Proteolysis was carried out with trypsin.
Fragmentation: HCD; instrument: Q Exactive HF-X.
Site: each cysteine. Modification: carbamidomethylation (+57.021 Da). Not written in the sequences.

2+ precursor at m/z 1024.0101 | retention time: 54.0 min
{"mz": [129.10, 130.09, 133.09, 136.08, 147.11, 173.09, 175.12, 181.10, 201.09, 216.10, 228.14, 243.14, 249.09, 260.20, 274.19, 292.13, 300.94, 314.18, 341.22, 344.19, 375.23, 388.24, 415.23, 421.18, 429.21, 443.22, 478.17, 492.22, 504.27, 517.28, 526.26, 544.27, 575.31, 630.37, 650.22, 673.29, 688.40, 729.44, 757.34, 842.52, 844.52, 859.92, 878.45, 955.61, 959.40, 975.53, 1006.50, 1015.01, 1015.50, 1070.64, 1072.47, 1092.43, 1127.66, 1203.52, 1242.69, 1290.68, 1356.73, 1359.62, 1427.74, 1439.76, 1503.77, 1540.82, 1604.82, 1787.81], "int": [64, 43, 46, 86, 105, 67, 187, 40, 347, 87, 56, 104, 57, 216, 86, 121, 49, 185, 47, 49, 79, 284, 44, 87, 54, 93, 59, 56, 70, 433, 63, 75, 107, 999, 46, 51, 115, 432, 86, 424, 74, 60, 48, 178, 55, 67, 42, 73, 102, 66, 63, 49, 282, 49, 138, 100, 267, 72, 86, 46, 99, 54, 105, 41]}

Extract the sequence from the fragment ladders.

The precursor appears at m/z 1024.0101 with charge 2+; its neutral mass is 2046.006 Da.

Starting from water plus a proton (19.018), the y series reads from the C-terminus:
y1 147.11: +128.09 = K
y2 260.20: +113.09 = L/I
y3 375.23: +115.03 = D
y4 504.27: +129.04 = E
y5 575.31: +71.04 = A
y6 688.40: +113.09 = L/I
y(n) 975.53: +287.13 = a gap, perhaps M + R, or T + W
y(n) 1290.68: +315.15 = a stretch of undetermined residues
y(n) 1427.74: +137.06 = H
Intact peptide (MH+) less the final y ion: 619.27 = a stretch of undetermined residues

Start at 1.007 (a proton) and follow the b series from the N-terminus:
b2 292.13: +291.12 = a gap, perhaps Q + Y
b3 421.18: +129.05 = E
b4 492.22: +71.04 = A
b6 757.34: +265.12 = a gap, perhaps H + Q
b8 959.40: +202.06 = a gap, perhaps A + M, or D + S
b9 1072.47: +113.07 = L/I
b10 1203.52: +131.05 = M
b(n) 1359.62: +156.10 = a gap, perhaps R, or G + V
b(n) 1787.81: +428.19 = a stretch of undetermined residues
Beyond the last b ion, up to the whole peptide (MH+, less water): 241.19 = a gap, perhaps K + L/I

Between the cleavages of b 492.22 and y 1427.74, by the precursor mass: 128.06 = Q

That gives [291.12]EAQH[202.06]LM[156.10]LAEDLK; these steps do not settle the rest. Read L as L or I.

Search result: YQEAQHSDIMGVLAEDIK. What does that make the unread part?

291.12: YQ, 291.122 by calculation
202.06: SD, 202.059 by calculation
156.10: GV, 156.090 by calculation
The peptide's calculated mass is 2045.973 Da.

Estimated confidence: 99%
Annotation:
y1-H2O	129.10
y1-NH3	130.09
imm(Y)	136.08
y1	147.11
y2	260.20
b2	292.13
int. GVLA	341.22
y3	375.23
b3	421.18
int. LAED	429.21
b4	492.22
y4	504.27
y5	575.31
y6	688.40
b6	757.34
b8	959.40
y9	975.53
parent-H2O 2+	1015.01
parent-H2O 2+ isotope	1015.50
b9	1072.47
b10	1203.52
y12	1290.68
b12	1359.62
y13	1427.74
b16	1787.81
Further peaks fit a co-eluting peptide: AEIETM(+15.99)NDGDILVLENVR, 2+, precursor 1024.02. Ions: y1 175.12, b2 201.09, y2 274.19, b3 314.18, y3 388.24, b4 443.22, y4 517.28, b5 544.27, y5 630.37, y6 729.44, y7 842.52, y8 955.61, b10 1092.43, y10 1127.66, y11 1242.69, y12 1356.73, y13 1503.77, y14 1604.82